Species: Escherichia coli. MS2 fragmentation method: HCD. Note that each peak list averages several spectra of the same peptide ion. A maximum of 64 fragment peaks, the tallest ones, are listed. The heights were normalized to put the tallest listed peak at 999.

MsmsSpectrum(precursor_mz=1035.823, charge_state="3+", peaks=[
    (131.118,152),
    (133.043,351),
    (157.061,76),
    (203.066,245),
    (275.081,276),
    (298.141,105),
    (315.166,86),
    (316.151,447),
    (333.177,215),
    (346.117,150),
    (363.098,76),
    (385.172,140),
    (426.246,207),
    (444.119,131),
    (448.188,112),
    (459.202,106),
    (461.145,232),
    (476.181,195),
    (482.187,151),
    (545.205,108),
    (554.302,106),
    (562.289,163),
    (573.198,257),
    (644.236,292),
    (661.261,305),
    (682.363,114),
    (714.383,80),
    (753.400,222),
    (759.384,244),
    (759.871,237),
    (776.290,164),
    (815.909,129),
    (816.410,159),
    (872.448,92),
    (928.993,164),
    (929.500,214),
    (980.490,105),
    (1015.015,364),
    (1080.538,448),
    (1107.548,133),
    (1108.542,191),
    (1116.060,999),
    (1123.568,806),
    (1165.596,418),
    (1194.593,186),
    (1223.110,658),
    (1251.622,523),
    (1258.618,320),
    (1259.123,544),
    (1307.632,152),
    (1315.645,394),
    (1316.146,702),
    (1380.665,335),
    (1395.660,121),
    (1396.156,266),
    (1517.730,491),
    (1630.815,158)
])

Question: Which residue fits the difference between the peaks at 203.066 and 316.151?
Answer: A residue mass of 113.084, that of leucine or isoleucine (L/I), matches the observed gap of 113.085.

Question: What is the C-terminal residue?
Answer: K (lysine).

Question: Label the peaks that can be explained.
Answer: 1116.060 y21++, 1123.568 y10, 1316.146 y25++ isotope, 1223.110 y23++, 1259.123 y24++ isotope, 1251.622 y12, 1517.730 y14, 1080.538 y20++, 316.151 b3, 1165.596 y22++, 1315.645 y25++, 1015.015 y19++, 133.043 imm. C(cam), 1380.665 y13, 1258.618 y24++, 661.261 b6, 644.236 b6-NH3, 275.081 internal C(+57.02)N, 1396.156 y26++ isotope, 573.198 b5-NH3, 203.066 b2, 461.145 internal C(+57.02)NAD, 753.400 y7, 929.500 y17++ isotope, 426.246 y4, 476.181 b4, 1194.593 y11, 776.290 b7, 928.993 y17++, 562.289 y10++, 816.410 y15++ isotope, 1630.815 y15, 346.117 internal C(+57.02)NA, 1107.548 y21-NH3++, 815.909 y15++, 1395.660 y26++, 682.363 y6, 448.188 a4, 459.202 internal LC(+57.02)NA, 554.302 y5, 298.141 b3-H2O, 872.448 y16++

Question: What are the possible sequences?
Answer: SDLC(+57.02)NADVAMGDLLIHEGAPC(+57.02)IAQQHAAK (prob. 99%)

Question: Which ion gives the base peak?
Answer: Peak m/z 1116.060 -> y21++: the last 21 residues (AMGDLLIHEGAPCIAQQHAAK), charge 2+.

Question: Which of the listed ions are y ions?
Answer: y4, y5, y6, y7, y10, y11, y12, y13, y14, y15, y16, y17, y19, y20, y21, y22, y23, y24, y25 and y26.